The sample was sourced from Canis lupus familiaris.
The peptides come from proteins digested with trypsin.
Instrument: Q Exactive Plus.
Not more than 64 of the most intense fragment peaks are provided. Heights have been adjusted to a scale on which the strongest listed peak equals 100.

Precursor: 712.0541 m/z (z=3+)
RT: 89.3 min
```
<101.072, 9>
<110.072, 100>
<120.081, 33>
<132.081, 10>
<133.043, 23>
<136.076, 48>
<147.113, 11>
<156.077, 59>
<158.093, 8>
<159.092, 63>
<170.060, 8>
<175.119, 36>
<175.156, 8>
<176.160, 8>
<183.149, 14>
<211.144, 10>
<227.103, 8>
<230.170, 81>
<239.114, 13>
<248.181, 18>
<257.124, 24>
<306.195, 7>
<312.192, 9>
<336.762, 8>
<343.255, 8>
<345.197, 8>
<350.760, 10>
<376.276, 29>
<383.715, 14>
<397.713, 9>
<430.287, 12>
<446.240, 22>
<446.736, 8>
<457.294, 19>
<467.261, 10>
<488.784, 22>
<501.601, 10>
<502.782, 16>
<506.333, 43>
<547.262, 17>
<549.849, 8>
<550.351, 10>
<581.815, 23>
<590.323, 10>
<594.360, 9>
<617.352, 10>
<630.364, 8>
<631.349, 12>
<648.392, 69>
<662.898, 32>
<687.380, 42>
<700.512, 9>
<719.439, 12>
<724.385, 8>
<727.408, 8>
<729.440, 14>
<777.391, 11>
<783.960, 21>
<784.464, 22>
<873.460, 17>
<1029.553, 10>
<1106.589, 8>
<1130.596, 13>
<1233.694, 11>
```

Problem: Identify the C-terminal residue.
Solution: R, arginine.

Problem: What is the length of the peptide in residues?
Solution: Residues: 16.

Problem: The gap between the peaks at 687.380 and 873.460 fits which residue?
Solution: The interval measures 186.080 and matches tryptophan (W), residue mass 186.079.

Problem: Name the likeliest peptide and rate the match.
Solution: (tmt)-RFTC(cam)PLTGVWPTNTVR
Match confidence: secure, 99%
Also possible: none found

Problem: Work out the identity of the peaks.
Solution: 120.08 (Imm-F), 133.04 (Imm-C(cam)), 158.09 (y1-NH3), 159.09 (Imm-W), 175.12 (y1), 230.17 (cleaved tag), 312.19 (int PLT), 397.71 (b4^2), 446.24 (b5^2), 502.78 (b6^2), 581.82 (b8^2), 590.32 (y5), 631.35 (b9^2), 687.38 (y6), 724.39 (b10^2), 777.39 (b4-NH3), 873.46 (y7), 1029.55 (y9), 1130.60 (y10)

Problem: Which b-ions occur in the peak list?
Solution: b4, b5, b6, b8, b9 and b10.

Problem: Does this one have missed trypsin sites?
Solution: Count: 1. Location: after R1.